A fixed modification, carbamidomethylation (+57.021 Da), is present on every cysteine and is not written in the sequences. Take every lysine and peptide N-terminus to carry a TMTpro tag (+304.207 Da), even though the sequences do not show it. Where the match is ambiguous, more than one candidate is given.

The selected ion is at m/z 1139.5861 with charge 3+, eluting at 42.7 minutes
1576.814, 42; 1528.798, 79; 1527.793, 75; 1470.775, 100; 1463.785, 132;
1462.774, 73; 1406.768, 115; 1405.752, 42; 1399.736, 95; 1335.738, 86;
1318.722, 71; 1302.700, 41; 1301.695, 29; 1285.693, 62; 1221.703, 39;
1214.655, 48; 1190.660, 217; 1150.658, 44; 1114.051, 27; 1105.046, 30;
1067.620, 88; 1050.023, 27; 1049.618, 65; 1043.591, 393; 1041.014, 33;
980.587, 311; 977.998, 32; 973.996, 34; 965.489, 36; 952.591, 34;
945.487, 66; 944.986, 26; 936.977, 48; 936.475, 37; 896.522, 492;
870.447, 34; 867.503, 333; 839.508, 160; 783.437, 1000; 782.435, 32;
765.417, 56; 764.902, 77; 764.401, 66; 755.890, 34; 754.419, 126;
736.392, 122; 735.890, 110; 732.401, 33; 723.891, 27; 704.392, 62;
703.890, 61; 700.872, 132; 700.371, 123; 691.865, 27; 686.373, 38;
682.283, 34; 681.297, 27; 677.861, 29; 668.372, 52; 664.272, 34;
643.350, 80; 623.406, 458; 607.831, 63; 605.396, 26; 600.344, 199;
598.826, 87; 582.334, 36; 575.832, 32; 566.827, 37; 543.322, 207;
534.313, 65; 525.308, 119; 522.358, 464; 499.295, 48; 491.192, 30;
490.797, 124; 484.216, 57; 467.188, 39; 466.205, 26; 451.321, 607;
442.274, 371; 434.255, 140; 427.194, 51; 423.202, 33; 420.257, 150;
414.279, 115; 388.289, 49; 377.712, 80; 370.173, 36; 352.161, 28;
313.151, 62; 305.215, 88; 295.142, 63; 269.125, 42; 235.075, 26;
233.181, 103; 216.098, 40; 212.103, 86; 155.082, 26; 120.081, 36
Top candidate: HTGPGILSM[+15.9949]ANAGPN[+0.9840]TNGSQFFICTAK, probability 60% or HTGPGILSM[+15.9949]ANAGPNTNGSQFFICTAK via the M+1 peak, probability 30% or HTGPGILSM[+15.9949]ANAGPNTN[+0.9840]GSQFFICTAK, probability 5%
Species: Homo sapiens
Observed mass: 3415.736 Da
Ions assigned for the first candidate: 120.081 [immonium F] | 155.082 [internal-GP] | 212.103 [internal-GPG] | 216.098 [internal-TN] | 235.075 [internal-SM[+15.9949]] | 295.142 [internal-FF] | 305.215 [cleaved tag] | 313.151 [internal-TGPG] | 377.712 [b5++] | 414.279 [a1] | 423.202 [internal-QFF] | 434.255 [b6++] | 442.274 [b1] | 451.321 [y1] | 490.797 [b7++] | 522.358 [y2] | 525.308 [b2-H2O] | 534.313 [b8++] | 543.322 [b2] | 582.334 [b3-H2O] | 598.826 [b9-H2O++] | 600.344 [b3] | 605.396 [y3-H2O] | 607.831 [b9++] | 623.406 [y3] | 643.350 [b10++] | 691.865 [b11-NH3++] | 700.371 [b11++] | 700.872 [b11++ 13C] | 735.890 [b12++] | 736.392 [b12++ 13C] | 754.419 [b5] | 755.890 [b13-NH3++] | 764.401 [b13++] | 764.902 [b13++ 13C] | 783.437 [y4] | 839.508 [a6] | 867.503 [b6] | 870.447 [b15++] | 896.522 [y5] | 936.475 [y14-H2O++] | 936.977 [y14-H2O++ 13C] | 952.591 [a7] | 980.587 [b7] | 1041.014 [b19-H2O++] | 1043.591 [y6] | 1049.618 [b8-H2O] | 1050.023 [b19++] | 1067.620 [b8] | 1105.046 [b20-H2O++] | 1114.051 [b20++] | 1150.658 [b9-CH4SO] | 1190.660 [y7] | 1214.655 [b9] | 1285.693 [b10] | 1301.695 [y8-NH3] | 1302.700 [y8-NH3 13C] | 1318.722 [y8] | 1335.738 [b11-CH4SO] | 1399.736 [b11] | 1405.752 [y9] | 1406.768 [b12-CH4SO] | 1462.774 [y10] | 1470.775 [b12] | 1527.793 [b13] | 1528.798 [b13 13C] | 1576.814 [y11]

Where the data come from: Sample origin: Homo sapiens. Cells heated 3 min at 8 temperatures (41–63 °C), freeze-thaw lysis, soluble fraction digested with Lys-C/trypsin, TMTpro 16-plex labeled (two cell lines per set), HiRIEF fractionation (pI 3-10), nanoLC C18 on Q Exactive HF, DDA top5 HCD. Sample conditions: material: cells; health: childhood B cell precursor acute lymphoblastic leukemia; extract: soluble protein after heat treatment; fraction: 57. The sample was digested using trypsin. The instrument in this experiment was Q Exactive HF; ions were fragmented by HCD.